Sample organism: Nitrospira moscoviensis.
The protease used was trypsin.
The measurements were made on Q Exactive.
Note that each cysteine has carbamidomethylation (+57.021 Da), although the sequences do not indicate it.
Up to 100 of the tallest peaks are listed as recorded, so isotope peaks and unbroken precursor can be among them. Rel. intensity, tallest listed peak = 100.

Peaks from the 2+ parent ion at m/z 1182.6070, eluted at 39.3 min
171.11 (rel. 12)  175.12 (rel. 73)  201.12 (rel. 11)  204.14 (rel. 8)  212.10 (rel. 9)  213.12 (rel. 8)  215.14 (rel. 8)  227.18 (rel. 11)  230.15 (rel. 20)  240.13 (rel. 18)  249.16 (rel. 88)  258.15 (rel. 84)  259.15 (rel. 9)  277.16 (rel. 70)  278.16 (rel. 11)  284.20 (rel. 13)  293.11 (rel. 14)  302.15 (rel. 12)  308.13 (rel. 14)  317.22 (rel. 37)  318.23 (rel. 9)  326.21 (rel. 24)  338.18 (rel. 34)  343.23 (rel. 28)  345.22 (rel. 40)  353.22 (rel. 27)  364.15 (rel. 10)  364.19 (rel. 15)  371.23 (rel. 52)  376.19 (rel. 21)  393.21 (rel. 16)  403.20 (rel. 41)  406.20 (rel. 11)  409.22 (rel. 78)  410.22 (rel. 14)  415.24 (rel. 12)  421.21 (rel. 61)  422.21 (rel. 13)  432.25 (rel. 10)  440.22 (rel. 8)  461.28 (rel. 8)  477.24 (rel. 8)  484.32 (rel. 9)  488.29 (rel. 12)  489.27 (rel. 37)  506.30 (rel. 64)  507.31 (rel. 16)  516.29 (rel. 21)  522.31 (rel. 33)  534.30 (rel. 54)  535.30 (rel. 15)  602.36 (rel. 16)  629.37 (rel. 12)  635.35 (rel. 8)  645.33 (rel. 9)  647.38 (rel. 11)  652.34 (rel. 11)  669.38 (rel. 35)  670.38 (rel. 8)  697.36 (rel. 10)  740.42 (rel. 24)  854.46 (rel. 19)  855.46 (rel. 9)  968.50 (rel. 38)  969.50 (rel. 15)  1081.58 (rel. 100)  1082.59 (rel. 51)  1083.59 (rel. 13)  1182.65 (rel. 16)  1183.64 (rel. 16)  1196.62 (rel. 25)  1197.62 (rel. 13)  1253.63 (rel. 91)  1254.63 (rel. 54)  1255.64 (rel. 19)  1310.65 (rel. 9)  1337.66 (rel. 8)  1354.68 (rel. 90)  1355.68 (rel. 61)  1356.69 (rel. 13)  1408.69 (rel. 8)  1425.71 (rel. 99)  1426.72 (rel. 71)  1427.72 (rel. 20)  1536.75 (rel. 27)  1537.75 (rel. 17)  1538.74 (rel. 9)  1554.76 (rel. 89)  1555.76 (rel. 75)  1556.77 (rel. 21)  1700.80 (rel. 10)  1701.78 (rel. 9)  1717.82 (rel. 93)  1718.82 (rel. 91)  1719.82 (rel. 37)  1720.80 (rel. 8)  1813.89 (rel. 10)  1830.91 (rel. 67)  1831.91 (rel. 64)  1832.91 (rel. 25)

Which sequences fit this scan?
YLSGILYEATGDLNNAFIAYR
Confidence in the match: 90%
Not ruled out: none

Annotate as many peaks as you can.
1081.58 is y(9), 1425.71 is y(13), 1717.82 is y(15), 1253.63 is y(11), 1718.82 is y(15) iso1, 1354.68 is y(12), 1554.76 is y(14), 249.16 is a(2), 258.15 is internal LSG, 409.22 is y(3), 1555.76 is y(14) iso1, 175.12 is y(1), 1426.72 is y(13) iso1, 277.16 is b(2), 1830.91 is y(16), 1831.91 is y(16) iso1, 506.30 is a(5), 421.21 is b(4), 1355.68 is y(12) iso1, 534.30 is b(5), 1254.63 is y(11) iso1, 371.23 is internal LSGI, 1082.59 is y(9) iso1, 403.20 is b(4)-H2O, 968.50 is y(8), 1719.82 is y(15) iso2, 669.38 is y(5), 338.18 is y(2), 522.31 is y(4), 1536.75 is y(14)-H2O, 1832.91 is y(16) iso2, 1196.62 is y(10), 740.42 is y(6), 1556.77 is y(14) iso2, 516.29 is b(5)-H2O, 1427.72 is y(13) iso2, 854.46 is y(7), 1255.64 is y(11) iso2, 240.13 is internal LSG-H2O, 1537.75 is y(14)-H2O iso1, 507.31 is a(5) iso1, 393.21 is a(4), 969.50 is y(8) iso1, 364.19 is b(3), 535.30 is b(5) iso1, 293.11 is internal YE, 410.22 is y(3) iso1, 1356.69 is y(12) iso2, 1197.62 is y(10) iso1, 284.20 is internal GIL, 1083.59 is y(9) iso2, 422.21 is b(4) iso1, 629.37 is b(6)-H2O, 171.11 is internal GI, 406.20 is internal LYE, 652.34 is y(5)-NH3, 201.12 is internal LS, 227.18 is internal IL, 278.16 is b(2) iso1, 647.38 is b(6), 1700.80 is y(15)-NH3, 1813.89 is y(16)-NH3, 364.15 is internal YEA, 1538.74 is y(14)-H2O iso2, 259.15 is internal LSG iso1, 1337.66 is y(12)-NH3, 670.38 is y(5) iso1, 1408.69 is y(13)-NH3, 477.24 is internal LYEA

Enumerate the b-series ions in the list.
b2, b3, b4, b5 and b6.

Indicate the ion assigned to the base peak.
m/z 1081.58 corresponds to y(9), i.e. the last 9 residues (LNNAFIAYR), charge 1+.

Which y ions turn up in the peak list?
y1, y2, y3, y4, y5, y6, y7, y8, y9, y10, y11, y12, y13, y14, y15 and y16.